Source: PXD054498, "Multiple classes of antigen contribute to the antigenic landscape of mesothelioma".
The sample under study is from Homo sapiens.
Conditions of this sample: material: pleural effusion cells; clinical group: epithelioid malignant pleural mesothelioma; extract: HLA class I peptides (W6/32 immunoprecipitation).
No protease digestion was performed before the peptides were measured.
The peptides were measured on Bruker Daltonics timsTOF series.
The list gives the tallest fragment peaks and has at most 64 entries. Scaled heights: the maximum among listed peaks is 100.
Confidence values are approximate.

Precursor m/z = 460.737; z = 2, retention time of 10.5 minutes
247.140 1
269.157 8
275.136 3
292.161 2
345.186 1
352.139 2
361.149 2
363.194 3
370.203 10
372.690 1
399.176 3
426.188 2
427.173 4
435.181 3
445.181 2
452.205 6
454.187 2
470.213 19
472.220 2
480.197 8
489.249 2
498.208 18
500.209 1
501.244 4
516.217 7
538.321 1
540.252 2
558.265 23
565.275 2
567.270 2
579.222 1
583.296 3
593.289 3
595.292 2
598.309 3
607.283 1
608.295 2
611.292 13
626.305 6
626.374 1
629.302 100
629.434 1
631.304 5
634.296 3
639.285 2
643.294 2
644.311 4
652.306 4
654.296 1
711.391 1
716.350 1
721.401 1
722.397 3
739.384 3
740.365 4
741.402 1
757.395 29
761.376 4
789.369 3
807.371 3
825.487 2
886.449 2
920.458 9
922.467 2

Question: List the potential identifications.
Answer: YKAGMTHI - near certain, 99%

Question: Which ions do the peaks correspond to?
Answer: [(269.16, "y2"), (370.20, "y3"), (501.24, "y4"), (558.27, "y5"), (629.30, "y6"), (757.40, "y7"), (292.16, "b2"), (363.19, "b3"), (652.31, "b6"), (789.37, "b7"), (540.25, "y5-H2O"), (611.29, "y6-H2O"), (739.38, "y7-H2O"), (740.37, "y7-NH3"), (275.14, "b2-NH3"), (345.19, "b3-H2O"), (634.30, "b6-H2O"), (761.38, "a7"), (920.46, "precursor"), (361.15, "int. AGMT"), (427.17, "int. GMTH")]

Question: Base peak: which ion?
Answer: The ion y6 accounts for m/z 629.302: the last 6 residues (AGMTHI), charge 1+.

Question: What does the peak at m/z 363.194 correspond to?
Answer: m/z 363.194 is assigned as b3, that is, the first 3 residues (YKA), charge 1+.

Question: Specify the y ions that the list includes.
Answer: y2, y3, y4, y5, y6 and y7.

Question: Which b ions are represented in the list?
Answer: b2, b3, b6 and b7.